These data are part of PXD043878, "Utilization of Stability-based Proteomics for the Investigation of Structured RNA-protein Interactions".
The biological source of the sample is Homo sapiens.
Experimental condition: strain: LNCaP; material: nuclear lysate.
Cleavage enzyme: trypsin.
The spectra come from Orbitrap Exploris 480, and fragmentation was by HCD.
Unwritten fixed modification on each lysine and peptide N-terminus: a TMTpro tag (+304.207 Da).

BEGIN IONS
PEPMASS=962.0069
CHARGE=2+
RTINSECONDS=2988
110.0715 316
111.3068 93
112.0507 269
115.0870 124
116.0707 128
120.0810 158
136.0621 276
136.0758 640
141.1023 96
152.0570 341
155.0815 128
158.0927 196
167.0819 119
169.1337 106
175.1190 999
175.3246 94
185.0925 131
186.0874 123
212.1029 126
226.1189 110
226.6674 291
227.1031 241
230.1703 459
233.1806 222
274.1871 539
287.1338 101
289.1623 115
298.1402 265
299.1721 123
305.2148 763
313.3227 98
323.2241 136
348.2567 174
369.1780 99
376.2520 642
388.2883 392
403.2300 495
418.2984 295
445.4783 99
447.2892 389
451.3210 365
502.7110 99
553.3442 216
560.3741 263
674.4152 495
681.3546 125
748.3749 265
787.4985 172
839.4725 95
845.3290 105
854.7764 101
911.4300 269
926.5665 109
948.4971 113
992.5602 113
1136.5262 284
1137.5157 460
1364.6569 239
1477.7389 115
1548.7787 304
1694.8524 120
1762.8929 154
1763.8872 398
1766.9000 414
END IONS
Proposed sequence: AALNLPEAASYDEVR
Match probability: 0.99
Molecular formula: C78[13C]7H136N20[15N]2O28
Matched intensity: 41%
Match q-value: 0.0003
Protein's organism: Homo sapiens
Annotation: 136.08 imm Y, 158.09 y1-NH3, 175.12 y1, 274.19 y2, 298.14 int PEA, 299.17 int ALN, 305.21 whole tag, 348.26 a1, 369.18 int PEAA, 376.25 b1, 403.23 y3, 447.29 b2, 560.37 b3, 674.42 b4, 787.50 b5, 1136.53 y10